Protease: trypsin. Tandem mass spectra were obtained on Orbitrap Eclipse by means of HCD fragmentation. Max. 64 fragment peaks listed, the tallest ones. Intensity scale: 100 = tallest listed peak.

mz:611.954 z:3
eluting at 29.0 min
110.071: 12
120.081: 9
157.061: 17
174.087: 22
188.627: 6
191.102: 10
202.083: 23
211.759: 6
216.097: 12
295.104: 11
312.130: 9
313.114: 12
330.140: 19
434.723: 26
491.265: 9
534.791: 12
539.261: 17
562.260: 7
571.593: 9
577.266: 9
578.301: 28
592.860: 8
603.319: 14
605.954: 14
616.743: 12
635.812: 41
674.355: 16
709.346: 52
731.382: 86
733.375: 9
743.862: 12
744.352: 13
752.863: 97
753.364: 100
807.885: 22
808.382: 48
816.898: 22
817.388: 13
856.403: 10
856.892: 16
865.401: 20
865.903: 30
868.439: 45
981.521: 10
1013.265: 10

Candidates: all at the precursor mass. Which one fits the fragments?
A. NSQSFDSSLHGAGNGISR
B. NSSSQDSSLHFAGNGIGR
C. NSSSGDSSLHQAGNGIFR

A

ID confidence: 99%
Fragment assignments: y15 2+ isotope at 753.364 | y15 2+ at 752.863 | y8 at 731.382 | y14 2+ at 709.346 | y16-NH3 2+ at 808.382 | y9 at 868.439 | y13 2+ at 635.812 | y12 2+ at 578.301 | y9 2+ at 434.723 | b2 at 202.083 | y16 2+ at 816.898 | y16-H2O 2+ at 807.885 | a2 at 174.087 | b3 at 330.140 | y7 at 674.355 | y6 at 603.319 | prec-H2O 3+ at 605.954 | y15-NH3 2+ at 744.352 | H immonium at 110.071 | b3-NH3 at 313.114 | y15-H2O 2+ at 743.862 | internal SQ at 216.097 | y10 at 981.521 | y10 2+ at 491.265 | F immonium at 120.081 | b3-H2O at 312.130